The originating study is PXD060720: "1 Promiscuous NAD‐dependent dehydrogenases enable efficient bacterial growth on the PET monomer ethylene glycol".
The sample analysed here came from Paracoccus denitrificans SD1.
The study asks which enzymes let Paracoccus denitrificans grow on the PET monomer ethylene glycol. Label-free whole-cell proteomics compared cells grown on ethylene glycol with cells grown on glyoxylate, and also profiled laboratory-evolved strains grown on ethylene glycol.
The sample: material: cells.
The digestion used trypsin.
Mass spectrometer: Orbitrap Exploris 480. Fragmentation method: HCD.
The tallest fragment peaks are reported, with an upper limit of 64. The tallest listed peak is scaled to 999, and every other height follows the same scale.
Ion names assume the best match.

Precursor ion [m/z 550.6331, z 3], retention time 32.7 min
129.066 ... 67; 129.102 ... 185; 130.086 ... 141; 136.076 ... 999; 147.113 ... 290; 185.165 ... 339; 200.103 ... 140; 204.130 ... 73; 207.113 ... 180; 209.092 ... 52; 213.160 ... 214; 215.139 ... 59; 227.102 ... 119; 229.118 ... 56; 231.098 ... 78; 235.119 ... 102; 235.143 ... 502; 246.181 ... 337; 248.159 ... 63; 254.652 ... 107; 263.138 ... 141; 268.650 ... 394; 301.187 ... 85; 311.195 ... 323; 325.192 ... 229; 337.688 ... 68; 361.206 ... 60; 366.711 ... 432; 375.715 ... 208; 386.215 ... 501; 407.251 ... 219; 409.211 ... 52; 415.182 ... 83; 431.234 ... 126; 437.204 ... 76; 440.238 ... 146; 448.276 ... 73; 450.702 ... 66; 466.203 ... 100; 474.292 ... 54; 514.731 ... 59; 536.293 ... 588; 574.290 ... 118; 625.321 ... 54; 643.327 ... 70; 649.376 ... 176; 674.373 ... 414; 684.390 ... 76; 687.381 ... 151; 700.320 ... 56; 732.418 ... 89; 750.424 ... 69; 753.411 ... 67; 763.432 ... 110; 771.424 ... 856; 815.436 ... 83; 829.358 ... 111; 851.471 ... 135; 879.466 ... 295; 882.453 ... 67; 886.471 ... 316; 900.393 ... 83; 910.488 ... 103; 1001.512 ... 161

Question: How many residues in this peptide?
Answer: A total of 14 residues.

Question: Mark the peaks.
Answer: y1 +K (147.113), y2 +T (248.159), y4 +SL (448.276), y6 +PE (674.373), y6 2+ (337.688), y7 +P (771.424), y7 2+ (386.215), y9 +TE (1001.512), b3 +RLH (407.251), b3 2+ (204.130), b4 +E (536.293), b4 2+ (268.650), b5 +I (649.376), b5 2+ (325.192), b6 +T (750.424), b6 2+ (375.715), b7 +E (879.466), b7 2+ (440.238), y1-H2O (129.102), y1-NH3 (130.086), y7-H2O (753.411), y8-H2O (882.453), b6-H2O (732.418), b6-H2O 2+ (366.711), b7-H2O 2+ (431.234), a7 (851.471), internal EP-H2O (209.092), internal IT (215.139), internal EP (227.102), internal TE (231.098), internal PPESLT (625.321)

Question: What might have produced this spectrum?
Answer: RLHEITEPPESLTK
Reliability: confident